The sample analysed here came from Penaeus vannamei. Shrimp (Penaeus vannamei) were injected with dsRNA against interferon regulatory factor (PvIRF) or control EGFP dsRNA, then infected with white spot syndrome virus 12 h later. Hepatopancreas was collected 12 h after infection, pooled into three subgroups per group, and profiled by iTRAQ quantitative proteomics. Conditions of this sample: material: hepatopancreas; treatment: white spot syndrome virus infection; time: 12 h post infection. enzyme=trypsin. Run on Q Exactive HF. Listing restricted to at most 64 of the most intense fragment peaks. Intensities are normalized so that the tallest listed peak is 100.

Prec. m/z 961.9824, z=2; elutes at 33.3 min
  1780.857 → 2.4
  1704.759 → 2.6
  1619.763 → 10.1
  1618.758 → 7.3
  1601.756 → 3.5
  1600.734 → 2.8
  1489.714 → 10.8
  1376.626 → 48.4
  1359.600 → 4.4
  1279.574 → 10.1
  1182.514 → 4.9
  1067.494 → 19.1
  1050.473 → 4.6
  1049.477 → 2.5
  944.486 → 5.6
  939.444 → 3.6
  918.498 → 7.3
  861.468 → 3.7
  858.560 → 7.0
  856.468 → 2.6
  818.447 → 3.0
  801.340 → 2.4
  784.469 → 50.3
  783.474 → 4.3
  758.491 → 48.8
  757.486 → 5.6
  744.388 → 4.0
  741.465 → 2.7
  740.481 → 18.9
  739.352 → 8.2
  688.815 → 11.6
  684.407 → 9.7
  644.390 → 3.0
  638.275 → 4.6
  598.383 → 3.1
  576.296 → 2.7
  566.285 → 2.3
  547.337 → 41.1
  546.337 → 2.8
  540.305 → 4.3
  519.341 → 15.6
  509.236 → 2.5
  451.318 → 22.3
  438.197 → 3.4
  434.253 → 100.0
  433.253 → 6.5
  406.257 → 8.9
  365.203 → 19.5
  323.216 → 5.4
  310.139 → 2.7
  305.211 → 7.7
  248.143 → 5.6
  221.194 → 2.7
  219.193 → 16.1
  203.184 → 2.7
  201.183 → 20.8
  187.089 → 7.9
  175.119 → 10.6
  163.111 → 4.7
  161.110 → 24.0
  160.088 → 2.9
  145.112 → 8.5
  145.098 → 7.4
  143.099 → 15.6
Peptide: (+304.21)-ELPPDQAEYC(+57.02)IQR
Est. probability: 99%
PTMs: an iTRAQ 8-plex tag on the N-terminus and carbamidomethylation on C10; Chemical formula: C76[13C]7H131N22[15N]O27S; Theoretical neutral mass: 1921.9511 Da; Measured neutral mass: 1921.950 Da
Peak identities: 175.119 [y1] | 305.211 [tag ion] | 310.139 [internal PPD] | 406.257 [a1] | 434.253 [b1] | 438.197 [internal PPDQ] | 509.236 [internal PPDQA] | 519.341 [a2] | 547.337 [b2] | 576.296 [y4] | 638.275 [internal PPDQAE] | 644.390 [b3] | 688.815 [y11(2+)] | 739.352 [y5] | 856.468 [b5] | 939.444 [y7] | 1049.477 [y8-H2O] | 1050.473 [y8-NH3] | 1067.494 [y8] | 1182.514 [y9] | 1279.574 [y10] | 1359.600 [y11-NH3] | 1376.626 [y11] | 1489.714 [y12]